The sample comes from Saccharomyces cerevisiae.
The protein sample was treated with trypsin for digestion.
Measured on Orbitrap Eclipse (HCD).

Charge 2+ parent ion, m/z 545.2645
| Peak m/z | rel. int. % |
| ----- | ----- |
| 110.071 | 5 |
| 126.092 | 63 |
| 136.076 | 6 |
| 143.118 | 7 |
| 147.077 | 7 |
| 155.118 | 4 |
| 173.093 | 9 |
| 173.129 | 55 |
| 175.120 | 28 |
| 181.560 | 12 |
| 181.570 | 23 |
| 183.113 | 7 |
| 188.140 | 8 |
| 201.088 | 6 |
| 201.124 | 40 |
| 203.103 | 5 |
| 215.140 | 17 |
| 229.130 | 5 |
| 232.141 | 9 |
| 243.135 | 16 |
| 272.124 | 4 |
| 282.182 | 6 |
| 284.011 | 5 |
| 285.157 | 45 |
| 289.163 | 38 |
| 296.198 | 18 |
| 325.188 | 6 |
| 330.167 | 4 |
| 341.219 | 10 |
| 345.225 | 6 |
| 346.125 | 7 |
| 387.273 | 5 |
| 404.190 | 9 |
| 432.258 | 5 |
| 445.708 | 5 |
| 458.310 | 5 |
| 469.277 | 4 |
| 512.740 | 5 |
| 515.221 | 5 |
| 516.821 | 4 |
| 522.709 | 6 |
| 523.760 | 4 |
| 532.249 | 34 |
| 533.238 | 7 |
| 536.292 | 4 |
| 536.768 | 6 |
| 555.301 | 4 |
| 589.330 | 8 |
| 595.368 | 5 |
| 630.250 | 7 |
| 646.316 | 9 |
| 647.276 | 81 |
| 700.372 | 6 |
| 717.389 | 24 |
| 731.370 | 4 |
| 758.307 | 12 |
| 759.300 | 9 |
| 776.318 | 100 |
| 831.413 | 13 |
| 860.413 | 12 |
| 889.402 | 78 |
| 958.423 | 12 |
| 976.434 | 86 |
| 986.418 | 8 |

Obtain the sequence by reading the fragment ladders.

Precursor at m/z 545.2645 and 2+, hence neutral mass 1088.514 Da.

For the y series, read from the C-terminus and start from water plus a proton (19.018):
y1 175.120: +156.102 = R
y2 289.163: +114.043 = N
y3 404.190: +115.027 = D
y4 532.249: +128.059 = Q
y5 647.276: +115.027 = D
y6 776.318: +129.042 = E
y7 889.402: +113.084 = L/I
y8 976.434: +87.032 = S
From the last y ion up to MH+: 113.09 = L/I

The match is the peptide LSLEDQDNR. Its calculated mass is 1088.510 Da. The steps do not tell L from I, so the letters chosen there are not shown by the ladders.

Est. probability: 0.99
Assigned peaks:
- 175.120: y1
- 289.163: y2
- 404.190: y3
- 532.249: y4
- 647.276: y5
- 776.318: y6
- 889.402: y7
- 976.434: y8
- 201.124: b2
- 515.221: y4-NH3
- 630.250: y5-NH3
- 758.307: y6-H2O
- 958.423: y8-H2O
- 183.113: b2-H2O
- 296.198: b3-H2O
- 173.129: a2
- 215.140: int LE-CO
- 243.135: int LE
- 330.167: int SLE